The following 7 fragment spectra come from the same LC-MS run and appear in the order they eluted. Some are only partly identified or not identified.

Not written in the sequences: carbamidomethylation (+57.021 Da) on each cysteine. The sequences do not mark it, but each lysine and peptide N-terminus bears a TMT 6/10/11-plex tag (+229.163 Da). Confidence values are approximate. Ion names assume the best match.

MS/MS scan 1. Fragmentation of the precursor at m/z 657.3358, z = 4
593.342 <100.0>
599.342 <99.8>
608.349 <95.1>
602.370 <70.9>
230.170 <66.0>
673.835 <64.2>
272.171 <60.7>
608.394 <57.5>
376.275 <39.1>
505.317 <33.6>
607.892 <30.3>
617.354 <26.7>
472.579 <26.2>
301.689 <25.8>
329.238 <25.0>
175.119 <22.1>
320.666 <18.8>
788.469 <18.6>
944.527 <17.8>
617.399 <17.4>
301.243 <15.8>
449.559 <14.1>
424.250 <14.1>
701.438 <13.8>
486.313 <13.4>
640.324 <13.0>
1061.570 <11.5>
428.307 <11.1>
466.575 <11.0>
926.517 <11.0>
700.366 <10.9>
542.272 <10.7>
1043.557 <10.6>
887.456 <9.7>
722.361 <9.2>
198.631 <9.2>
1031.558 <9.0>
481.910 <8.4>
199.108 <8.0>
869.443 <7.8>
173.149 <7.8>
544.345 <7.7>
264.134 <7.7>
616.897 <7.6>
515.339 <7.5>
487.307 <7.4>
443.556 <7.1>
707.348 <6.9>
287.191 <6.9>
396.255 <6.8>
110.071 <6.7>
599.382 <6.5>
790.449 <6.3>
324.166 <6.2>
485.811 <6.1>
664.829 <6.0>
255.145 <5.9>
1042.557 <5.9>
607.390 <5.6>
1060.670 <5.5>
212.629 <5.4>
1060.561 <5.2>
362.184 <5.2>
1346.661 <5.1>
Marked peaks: 110.071 = immonium H; 212.629 = b2++; 230.170 = intact tag; 287.191 = b1; 301.689 = y3++; 320.666 = b4++; 362.184 = b5-H2O++; 376.275 = y1; 396.255 = a2; 424.250 = b2; 487.307 = y2-H2O; 505.317 = y2; 542.272 = b8++; 602.370 = y3; 640.324 = b4; 673.835 = b11-H3PO4++; 722.361 = b12-H3PO4++; 790.449 = y5; 1346.661 = b11-H3PO4
Peptide matches:
- GHTDTEGRPPS(ph)PPPTSTPEK, 70%
- GHTDT(ph)EGRPPSPPPTSTPEK, 15%
Protein: Heat shock factor protein 1 (HSF1, Q00613) | Protein's organism: Homo sapiens

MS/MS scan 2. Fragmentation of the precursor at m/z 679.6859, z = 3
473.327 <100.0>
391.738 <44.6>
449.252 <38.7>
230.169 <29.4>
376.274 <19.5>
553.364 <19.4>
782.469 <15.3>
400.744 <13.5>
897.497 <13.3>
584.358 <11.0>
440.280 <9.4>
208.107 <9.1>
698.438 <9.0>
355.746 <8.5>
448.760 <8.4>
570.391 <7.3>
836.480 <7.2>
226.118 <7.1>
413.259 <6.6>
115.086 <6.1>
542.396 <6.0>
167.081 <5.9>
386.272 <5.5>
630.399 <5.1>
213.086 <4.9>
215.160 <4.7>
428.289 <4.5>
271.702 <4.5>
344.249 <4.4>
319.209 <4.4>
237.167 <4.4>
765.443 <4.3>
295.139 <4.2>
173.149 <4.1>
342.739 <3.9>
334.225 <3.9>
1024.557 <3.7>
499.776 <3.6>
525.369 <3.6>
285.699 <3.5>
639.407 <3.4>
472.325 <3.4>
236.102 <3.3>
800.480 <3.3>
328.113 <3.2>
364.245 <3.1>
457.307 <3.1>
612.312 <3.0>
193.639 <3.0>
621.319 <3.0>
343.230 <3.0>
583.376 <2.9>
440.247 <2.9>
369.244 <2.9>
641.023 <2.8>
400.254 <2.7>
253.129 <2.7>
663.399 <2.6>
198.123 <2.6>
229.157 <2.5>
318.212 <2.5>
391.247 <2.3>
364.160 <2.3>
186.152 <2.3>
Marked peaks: no ion series assigned
Peptide matches: unidentified

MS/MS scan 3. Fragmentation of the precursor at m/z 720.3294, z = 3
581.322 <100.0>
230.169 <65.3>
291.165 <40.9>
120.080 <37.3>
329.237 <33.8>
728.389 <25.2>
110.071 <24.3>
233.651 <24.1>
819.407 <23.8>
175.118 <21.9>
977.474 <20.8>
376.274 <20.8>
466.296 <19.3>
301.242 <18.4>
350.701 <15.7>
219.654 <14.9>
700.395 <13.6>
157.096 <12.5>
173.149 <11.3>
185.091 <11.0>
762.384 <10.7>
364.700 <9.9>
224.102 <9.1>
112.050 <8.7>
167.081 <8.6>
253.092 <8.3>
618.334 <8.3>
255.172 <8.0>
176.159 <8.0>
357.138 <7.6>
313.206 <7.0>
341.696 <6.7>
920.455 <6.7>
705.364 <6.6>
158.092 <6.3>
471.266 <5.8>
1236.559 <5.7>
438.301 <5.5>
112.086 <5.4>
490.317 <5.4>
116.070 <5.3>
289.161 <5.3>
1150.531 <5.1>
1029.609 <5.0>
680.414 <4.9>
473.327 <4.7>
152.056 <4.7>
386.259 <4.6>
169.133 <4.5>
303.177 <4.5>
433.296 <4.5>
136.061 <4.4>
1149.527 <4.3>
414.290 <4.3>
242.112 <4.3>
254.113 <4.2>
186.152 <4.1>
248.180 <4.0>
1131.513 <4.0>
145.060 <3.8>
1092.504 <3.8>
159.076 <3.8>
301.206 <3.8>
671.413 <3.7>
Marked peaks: 110.071 = immonium H; 112.086 = immonium R-NH3; 120.080 = immonium F; 145.060 = internal SG; 157.096 = internal PS-CO; 158.092 = y1-NH3; 159.076 = internal GT; 167.081 = internal PS-H2O; 175.118 = y1; 185.091 = internal PS; 224.102 = internal PSG-H2O; 230.169 = intact tag; 233.651 = b2++; 242.112 = internal PSG; 253.092 = internal HD; 289.161 = y2; 291.165 = b3++; 301.242 = a1; 329.237 = b1; 364.700 = b4++; 438.301 = a2; 466.296 = b2; 471.266 = y4-H3PO4; 581.322 = b3; 618.334 = y5-H3PO4; 700.395 = a4; 705.364 = y6-H3PO4; 728.389 = b4; 762.384 = y7-H3PO4; 819.407 = y8-H3PO4; 920.455 = y9-H3PO4; 977.474 = y10-H3PO4
Peptide matches:
- VHDFPSGNGTGGSFS(ph)LNR picked at isotope +1, 80%
- VHDFPSGN(deam)GT(ph)GGSFSLNR, 5%
Protein: E3 ubiquitin-protein ligase TRIP12 (TRIP12, Q14669) | Protein's organism: Homo sapiens

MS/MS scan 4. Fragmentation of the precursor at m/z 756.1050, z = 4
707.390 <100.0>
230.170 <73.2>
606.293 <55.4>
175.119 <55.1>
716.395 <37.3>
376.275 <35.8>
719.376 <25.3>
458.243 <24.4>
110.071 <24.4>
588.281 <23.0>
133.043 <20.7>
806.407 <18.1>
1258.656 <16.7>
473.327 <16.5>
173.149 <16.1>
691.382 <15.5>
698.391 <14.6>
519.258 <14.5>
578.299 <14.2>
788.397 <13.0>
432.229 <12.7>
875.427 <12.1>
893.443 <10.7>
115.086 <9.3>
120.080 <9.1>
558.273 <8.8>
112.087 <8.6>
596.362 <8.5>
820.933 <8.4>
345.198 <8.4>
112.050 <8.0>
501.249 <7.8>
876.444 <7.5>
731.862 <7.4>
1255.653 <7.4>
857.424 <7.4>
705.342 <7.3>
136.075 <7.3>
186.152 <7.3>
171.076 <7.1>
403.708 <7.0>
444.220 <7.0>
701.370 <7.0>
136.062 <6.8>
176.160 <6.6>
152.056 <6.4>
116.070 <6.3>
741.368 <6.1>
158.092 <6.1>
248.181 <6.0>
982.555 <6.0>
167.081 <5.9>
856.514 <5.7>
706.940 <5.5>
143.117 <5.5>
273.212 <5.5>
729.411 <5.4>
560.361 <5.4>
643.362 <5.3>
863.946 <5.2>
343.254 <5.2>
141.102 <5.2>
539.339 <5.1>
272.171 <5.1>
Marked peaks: 112.087 = immonium R-NH3; 120.080 = immonium F; 133.043 = immonium C(cam); 158.092 = y1-NH3; 175.119 = y1; 230.170 = intact tag; 345.198 = b1; 432.229 = b2; 444.220 = y4; 458.243 = y8++; 501.249 = b3-H2O; 519.258 = b3; 578.299 = a4; 588.281 = b4-H2O; 606.293 = b4; 691.382 = a5; 701.370 = b5-H2O; 719.376 = b5; 788.397 = b6-H2O; 806.407 = b6; 875.427 = b7-H2O; 893.443 = b7
Peptide matches:
- DSSSLSSCTSGILEERS(ph)PAFRGPDR picked at isotope +1, 50%
- DSSSLSSCTS(ph)GILEERSPAFRGPDR picked at isotope +1, 20%
- DSSSLSSCT(ph)SGILEERSPAFRGPDR picked at isotope +1, 15%
Protein: Cdc42 effector protein 4 (CDC42EP4, Q9H3Q1) | Protein's organism: Homo sapiens

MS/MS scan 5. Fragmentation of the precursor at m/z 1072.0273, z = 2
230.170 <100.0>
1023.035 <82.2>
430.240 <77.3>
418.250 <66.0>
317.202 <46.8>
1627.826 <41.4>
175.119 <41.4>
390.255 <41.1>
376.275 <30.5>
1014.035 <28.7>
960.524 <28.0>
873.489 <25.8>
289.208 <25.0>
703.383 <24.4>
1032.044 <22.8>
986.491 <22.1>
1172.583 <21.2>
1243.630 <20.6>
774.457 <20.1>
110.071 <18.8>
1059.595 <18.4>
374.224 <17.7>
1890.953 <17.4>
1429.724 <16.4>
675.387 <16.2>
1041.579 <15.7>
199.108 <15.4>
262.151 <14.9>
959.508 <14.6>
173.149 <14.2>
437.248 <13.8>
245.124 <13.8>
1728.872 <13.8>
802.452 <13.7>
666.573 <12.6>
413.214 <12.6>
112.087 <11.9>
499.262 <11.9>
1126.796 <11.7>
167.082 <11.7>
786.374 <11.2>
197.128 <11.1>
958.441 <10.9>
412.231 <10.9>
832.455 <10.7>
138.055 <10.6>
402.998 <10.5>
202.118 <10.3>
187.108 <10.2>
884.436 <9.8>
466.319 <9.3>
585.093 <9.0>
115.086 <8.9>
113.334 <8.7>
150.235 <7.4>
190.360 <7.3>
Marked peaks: 112.087 = immonium R-NH3; 175.119 = y1; 187.108 = internal SV; 199.108 = internal TP; 230.170 = intact tag; 245.124 = y2-NH3; 262.151 = y2; 289.208 = a1; 317.202 = b1; 390.255 = a2; 412.231 = y4-H2O; 413.214 = y4-NH3; 418.250 = b2; 430.240 = y4; 499.262 = y5-H3PO4; 675.387 = a5; 703.383 = b5; 774.457 = a6; 786.374 = y8-H3PO4; 802.452 = b6; 873.489 = b7; 960.524 = b8; 986.491 = y10-H3PO4; 1023.035 = prec-H3PO4++; 1041.579 = b9-H2O; 1059.595 = b9; 1172.583 = y12-H3PO4; 1243.630 = y13-H3PO4; 1429.724 = y15-H3PO4; 1627.826 = y17-H3PO4; 1728.872 = y18-H3PO4
Peptide matches:
- STPTSVASVVTSAES(ph)PASR, 98%
Precursor error: -0.4 ppm | Share of listed intensity explained: 72% | Bond coverage: 10 of 18 | Protein: Transcriptional repressor p66-alpha (GATAD2A, Q86YP4) | Protein's organism: Homo sapiens | Termini: one end was not made by the enzyme

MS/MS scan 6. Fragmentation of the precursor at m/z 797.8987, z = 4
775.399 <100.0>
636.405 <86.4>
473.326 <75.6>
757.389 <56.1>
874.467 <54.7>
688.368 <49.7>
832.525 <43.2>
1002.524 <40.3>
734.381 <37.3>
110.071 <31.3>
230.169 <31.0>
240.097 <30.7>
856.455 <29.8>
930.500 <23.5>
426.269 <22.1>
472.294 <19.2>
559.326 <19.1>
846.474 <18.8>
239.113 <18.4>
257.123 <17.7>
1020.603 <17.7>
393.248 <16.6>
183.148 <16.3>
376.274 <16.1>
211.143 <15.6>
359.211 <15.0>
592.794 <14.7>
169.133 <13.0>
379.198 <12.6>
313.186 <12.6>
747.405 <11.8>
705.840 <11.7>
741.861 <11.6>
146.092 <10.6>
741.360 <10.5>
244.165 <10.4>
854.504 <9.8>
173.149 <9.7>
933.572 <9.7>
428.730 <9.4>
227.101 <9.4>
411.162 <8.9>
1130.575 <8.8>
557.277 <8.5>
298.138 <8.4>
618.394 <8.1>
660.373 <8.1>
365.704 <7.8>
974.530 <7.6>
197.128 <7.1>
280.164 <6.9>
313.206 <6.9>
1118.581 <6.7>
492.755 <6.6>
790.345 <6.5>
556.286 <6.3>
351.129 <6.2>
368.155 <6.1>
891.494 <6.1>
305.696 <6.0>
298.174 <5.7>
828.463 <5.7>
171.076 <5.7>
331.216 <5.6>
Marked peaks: 110.071 = immonium H; 230.169 = intact tag; 244.165 = b2++; 280.164 = internal PLS-H2O; 298.138 = internal EAP; 298.174 = internal PLS; 305.696 = y3++; 331.216 = b1; 365.704 = b4++; 376.274 = y1; 428.730 = b6-H3PO4++; 473.326 = y2; 492.755 = b7-H3PO4++; 557.277 = b8-H3PO4++; 592.794 = b9-H3PO4++; 705.840 = b11-H3PO4++; 741.360 = b12-H3PO4++; 741.861 = b12-H3PO4++ 13C; 790.345 = b12++; 854.504 = y5
Peptide matches:
- TRQDGS(ph)QEAPEAPLSSELEPFHPK, 99%
Precursor error: +2.0 ppm | Share of listed intensity explained: 24% | Bond coverage: 8 of 23 | Protein: Mediator of DNA damage checkpoint protein 1 (MDC1, Q14676) | Protein's organism: Homo sapiens

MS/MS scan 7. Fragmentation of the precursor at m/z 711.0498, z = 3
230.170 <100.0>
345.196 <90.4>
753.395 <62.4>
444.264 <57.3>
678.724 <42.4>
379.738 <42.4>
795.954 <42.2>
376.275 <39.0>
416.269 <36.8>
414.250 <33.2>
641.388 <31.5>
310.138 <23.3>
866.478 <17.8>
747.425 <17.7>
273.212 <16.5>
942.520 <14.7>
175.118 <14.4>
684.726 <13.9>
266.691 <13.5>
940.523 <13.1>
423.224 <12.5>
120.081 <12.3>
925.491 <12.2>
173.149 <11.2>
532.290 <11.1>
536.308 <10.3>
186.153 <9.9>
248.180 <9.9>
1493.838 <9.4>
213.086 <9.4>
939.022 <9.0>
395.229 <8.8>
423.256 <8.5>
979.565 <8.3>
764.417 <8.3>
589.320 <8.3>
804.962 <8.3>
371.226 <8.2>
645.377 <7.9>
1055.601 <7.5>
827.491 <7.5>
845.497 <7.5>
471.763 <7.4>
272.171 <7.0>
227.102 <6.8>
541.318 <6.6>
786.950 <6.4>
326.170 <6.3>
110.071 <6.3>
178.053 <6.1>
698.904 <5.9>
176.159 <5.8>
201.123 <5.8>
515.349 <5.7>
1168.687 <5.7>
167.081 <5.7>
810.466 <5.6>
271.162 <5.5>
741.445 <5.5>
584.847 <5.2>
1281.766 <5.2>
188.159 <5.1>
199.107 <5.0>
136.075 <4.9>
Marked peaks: 110.071 = immonium H; 175.118 = y1; 230.170 = intact tag; 272.171 = y2; 471.763 = y8++; 584.847 = y10++; 641.388 = y11++; 925.491 = y8-NH3; 942.520 = y8; 1055.601 = y9; 1168.687 = y10; 1281.766 = y11
Peptide matches:
- S(ph)MALHLLLGQRLDTPR picked at isotope +1, 60%

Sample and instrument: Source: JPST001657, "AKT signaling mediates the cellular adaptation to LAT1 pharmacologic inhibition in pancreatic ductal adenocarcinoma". The specimen is from Homo sapiens. The study asks how pancreatic cancer cells adapt to pharmacologic inhibition of the amino acid transporter LAT1. MIA PaCa-2 cells were treated with the LAT1 inhibitor JPH203, and a second experiment combined it with the AKT inhibitor MK-2206. Each experiment is one TMT-multiplexed set: the phosphoproteomics set was enriched by IMAC and run as several fractions, and the combination set was run as two runs. Proteins were cut into peptides with trypsin. The measurements were made on Q Exactive.